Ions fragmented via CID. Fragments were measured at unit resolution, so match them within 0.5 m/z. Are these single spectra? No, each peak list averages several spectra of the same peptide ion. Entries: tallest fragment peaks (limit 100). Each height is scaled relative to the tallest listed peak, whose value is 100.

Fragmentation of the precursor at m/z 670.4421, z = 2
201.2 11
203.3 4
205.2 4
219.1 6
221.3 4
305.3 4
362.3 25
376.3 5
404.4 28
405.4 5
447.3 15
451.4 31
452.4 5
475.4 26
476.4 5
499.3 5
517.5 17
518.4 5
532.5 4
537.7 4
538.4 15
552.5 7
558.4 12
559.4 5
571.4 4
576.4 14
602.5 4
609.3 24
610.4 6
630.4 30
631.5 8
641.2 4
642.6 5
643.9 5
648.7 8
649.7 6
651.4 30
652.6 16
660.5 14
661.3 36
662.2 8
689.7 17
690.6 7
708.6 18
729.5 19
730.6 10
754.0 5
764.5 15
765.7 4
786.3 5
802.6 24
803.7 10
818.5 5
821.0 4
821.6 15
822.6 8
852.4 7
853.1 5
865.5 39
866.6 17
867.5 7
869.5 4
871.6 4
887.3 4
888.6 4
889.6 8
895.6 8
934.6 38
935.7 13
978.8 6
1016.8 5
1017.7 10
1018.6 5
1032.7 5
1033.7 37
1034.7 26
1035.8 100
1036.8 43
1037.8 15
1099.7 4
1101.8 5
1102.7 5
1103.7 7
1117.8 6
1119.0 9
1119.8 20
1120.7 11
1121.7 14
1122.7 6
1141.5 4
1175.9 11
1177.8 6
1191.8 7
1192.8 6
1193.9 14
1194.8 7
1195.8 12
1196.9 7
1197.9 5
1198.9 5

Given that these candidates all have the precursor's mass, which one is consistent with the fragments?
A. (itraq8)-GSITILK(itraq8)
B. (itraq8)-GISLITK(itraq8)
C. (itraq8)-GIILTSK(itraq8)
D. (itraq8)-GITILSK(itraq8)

Answer: D
Matches among the b and y ions: 4 for A, 7 for B, 9 for C and 12 for D.

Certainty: very high
Ion assignments:
- b1, 362.3
- a2, 447.3
- y1, 451.4
- y1 isotope, 452.4
- b2, 475.4
- b2 isotope, 476.4
- y2, 538.4
- b3-H2O, 558.4
- b3, 576.4
- y3, 651.4
- y3 isotope, 652.6
- precursor-H2O 2+, 661.3
- y4, 764.5
- y4 isotope, 765.7
- b5, 802.6
- b5 isotope, 803.7
- y5, 865.5
- y5 isotope, 866.6
- b6-H2O, 871.6
- b6, 889.6